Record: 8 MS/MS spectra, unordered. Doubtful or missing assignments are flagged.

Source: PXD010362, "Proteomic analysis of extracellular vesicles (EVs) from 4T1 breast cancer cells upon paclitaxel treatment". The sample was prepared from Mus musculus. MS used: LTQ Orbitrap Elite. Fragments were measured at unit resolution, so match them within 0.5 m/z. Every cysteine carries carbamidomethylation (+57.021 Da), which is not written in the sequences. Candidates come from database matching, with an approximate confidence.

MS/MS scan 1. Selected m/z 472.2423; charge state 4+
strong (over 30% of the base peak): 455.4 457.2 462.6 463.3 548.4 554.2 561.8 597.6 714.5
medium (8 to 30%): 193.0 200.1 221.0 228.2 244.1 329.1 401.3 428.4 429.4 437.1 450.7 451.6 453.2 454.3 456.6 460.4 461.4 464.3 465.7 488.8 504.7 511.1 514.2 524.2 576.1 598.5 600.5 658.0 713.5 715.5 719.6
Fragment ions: no assignments
Proposed peptide: unassigned
Precursor neutral mass: 1884.940 Da

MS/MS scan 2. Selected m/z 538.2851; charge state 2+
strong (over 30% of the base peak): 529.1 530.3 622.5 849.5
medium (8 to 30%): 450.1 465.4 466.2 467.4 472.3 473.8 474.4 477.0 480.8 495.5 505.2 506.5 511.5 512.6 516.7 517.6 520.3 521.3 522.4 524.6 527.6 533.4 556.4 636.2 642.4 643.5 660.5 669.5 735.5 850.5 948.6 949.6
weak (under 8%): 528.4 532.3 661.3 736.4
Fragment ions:
521.3 y5
849.5 y8 +LSQ
473.8 y9^2 +P
642.4 b6
529.1 prec-H2O^2
522.4 y5 M+1
643.5 b6 M+1
850.5 y8 M+1
Proposed peptide: (+42.01)-SPLSQSSSLK - 0.99
Matched intensity: 27%; Precursor neutral mass: 1074.556 Da; Residues the ladder does not order: L3-Q5, S7-K10

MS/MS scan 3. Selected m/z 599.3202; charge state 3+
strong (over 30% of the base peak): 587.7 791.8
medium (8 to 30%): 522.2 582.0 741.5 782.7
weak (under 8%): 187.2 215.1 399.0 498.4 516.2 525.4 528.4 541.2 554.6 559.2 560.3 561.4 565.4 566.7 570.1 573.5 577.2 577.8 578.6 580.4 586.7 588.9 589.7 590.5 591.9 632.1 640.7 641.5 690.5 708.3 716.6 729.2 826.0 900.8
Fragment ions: no assignments
Proposed peptide: no reliable match
Precursor neutral mass: 1794.939 Da

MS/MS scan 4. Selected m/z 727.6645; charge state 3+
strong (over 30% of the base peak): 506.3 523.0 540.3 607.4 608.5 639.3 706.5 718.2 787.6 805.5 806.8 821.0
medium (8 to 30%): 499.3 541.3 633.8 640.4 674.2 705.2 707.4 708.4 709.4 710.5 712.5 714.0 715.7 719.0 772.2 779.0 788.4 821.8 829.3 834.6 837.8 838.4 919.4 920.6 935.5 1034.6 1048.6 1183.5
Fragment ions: no assignments
Proposed peptide: not identified
Precursor neutral mass: 2179.972 Da

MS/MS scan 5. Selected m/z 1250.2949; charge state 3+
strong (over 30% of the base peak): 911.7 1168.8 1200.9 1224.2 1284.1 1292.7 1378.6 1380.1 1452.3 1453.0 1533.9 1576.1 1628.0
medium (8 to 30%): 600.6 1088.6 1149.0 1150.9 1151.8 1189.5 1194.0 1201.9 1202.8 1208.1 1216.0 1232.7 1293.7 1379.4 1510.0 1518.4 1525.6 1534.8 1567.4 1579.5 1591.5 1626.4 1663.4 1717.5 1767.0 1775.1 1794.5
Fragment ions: no assignments
Proposed peptide: no reliable match
Precursor neutral mass: 3747.863 Da

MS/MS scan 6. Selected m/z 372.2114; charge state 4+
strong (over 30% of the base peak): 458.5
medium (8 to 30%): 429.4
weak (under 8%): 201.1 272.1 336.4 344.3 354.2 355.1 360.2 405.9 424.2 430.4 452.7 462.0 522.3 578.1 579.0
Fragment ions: no assignments
Proposed peptide: none found
Precursor neutral mass: 1484.816 Da

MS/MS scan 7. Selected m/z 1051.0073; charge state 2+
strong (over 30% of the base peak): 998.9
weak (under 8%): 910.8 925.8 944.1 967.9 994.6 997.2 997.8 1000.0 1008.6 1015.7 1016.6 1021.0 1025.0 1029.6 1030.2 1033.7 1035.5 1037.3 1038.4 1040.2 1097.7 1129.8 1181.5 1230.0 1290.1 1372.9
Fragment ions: no assignments
Proposed peptide: none found
Precursor neutral mass: 2100.000 Da

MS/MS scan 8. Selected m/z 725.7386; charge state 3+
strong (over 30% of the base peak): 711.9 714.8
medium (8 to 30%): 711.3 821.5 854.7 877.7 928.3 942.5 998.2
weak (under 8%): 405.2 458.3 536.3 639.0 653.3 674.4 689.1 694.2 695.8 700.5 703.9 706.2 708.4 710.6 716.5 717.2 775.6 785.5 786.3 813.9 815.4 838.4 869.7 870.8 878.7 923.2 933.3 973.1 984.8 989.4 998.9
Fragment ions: no assignments
Proposed peptide: no reliable match
Precursor neutral mass: 2174.194 Da